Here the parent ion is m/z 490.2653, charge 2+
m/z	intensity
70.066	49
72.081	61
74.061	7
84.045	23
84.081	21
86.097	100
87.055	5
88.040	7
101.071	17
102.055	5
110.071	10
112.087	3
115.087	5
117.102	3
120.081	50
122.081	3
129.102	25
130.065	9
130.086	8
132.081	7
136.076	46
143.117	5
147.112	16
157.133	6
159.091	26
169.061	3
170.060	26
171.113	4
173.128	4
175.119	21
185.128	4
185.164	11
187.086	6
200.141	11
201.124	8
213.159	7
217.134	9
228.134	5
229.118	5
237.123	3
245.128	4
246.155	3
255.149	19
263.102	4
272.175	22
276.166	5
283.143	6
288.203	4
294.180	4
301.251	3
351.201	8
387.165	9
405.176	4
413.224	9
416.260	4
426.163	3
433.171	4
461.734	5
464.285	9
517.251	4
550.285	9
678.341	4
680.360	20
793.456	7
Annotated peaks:
mz,ion
147.112,y1
294.180,y2
351.201,y3
464.285,y4
680.360,y6
129.102,y1-H2O
130.086,y1-NH3
272.175,a2
84.045,imm(E-H2O)
84.081,imm(K-NH3)
86.097,imm(L/I)
102.055,imm(E)
120.081,imm(F)
159.091,imm(W)
Suggested sequence: WLSELGFK
Conf.: 99%
PTMs: none | Precursor error: -1.4 ppm | Matched intensity: 41% | Backbone bonds with an ion: 5 of 7 | Protein match: SAM domain-containing protein (PANT1444_LOCUS16094, A0A7S0F441) | Observed mass: 978.516 Da

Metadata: Sample details: method: Q Exactive HF. Cleaved with trypsin. Fragmented using HCD.